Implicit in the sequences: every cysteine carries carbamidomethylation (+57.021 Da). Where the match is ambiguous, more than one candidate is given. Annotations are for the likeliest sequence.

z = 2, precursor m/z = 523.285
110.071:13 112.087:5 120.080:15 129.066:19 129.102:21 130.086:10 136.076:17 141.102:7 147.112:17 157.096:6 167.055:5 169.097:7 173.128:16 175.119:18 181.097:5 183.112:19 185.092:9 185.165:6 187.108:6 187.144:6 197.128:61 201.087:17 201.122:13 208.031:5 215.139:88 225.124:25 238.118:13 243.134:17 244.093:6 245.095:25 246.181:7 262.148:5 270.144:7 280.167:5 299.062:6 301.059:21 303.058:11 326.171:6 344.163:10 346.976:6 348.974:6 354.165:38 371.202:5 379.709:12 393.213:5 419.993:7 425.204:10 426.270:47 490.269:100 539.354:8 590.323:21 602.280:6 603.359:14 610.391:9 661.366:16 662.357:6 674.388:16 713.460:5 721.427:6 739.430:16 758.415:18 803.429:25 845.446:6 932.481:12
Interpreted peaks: y1 +K = 147.11; y2 +V = 246.18; y3 +M[Oxidation] = 393.21; y4 +P = 490.27; y5 +L = 603.36; y6 +A = 674.39; y7 +E = 803.43; b2 +EI = 243.13; y1-H2O = 129.10; y1-NH3 = 130.09; y4-CH4SO = 426.27; y5-CH4SO = 539.35; y6-CH4SO = 610.39; y7-CH4SO = 739.43; b2-H2O = 225.12; b3-H2O = 354.17; b4-H2O = 425.20; a2 = 215.14; internal-PM[Oxidation]V = 344.16
First choice: EIEALPM[Oxidation]VK
Confidence: moderate
Lower-ranked matches: LSSPATLNSR, very weak

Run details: enzyme=trypsin. Which instrument and fragmentation? Q Exactive and HCD.